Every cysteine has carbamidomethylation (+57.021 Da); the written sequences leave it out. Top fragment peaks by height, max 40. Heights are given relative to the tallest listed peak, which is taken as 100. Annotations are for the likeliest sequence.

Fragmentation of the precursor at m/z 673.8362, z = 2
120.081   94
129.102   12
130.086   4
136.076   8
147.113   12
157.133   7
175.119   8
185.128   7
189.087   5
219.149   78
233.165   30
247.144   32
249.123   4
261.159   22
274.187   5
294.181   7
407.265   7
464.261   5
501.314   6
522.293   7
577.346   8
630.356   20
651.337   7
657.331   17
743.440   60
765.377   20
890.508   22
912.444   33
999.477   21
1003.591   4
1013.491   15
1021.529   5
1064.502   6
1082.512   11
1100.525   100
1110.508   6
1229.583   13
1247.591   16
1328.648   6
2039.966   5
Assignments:
* 1100.525 = y9
* 120.081 = imm F
* 219.149 = a2
* 912.444 = y7
* 247.144 = b2
* 233.165 = internal LF-CO
* 261.159 = internal LF
* 765.377 = y6
* 1247.591 = y10
* 1013.491 = y8
* 1229.583 = y10-H2O
* 129.102 = y1-H2O
* 147.113 = y1
* 1082.512 = y9-H2O
* 407.265 = y3
* 294.181 = y2
* 651.337 = y5
* 522.293 = y4
* 189.087 = internal ST
* 130.086 = y1-NH3
* 249.123 = internal TF
Sequence: VFSTFNEDLFK
Assignment confidence: confident, 99%
Not ruled out: none
Chemical formula: C64H91N13O19
Bonds covered: 10 of 10
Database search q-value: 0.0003
Order not shown by the fragments: none

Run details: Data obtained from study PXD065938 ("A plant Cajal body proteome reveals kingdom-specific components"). Species sampled: Nicotiana benthamiana. Conditions of this sample: material: leaf nuclear fractions and isolated Cajal bodies; extract: fluorescence-activated sorted nuclei and particles, crosslink reversed; method: label-free, Orbitrap Exploris 480, top20 HCD; pooled peak list. The proteins underwent trypsin digestion. The peak lists were processed by MaxQuant, which moves fragments of known charge to their 1+ m/z.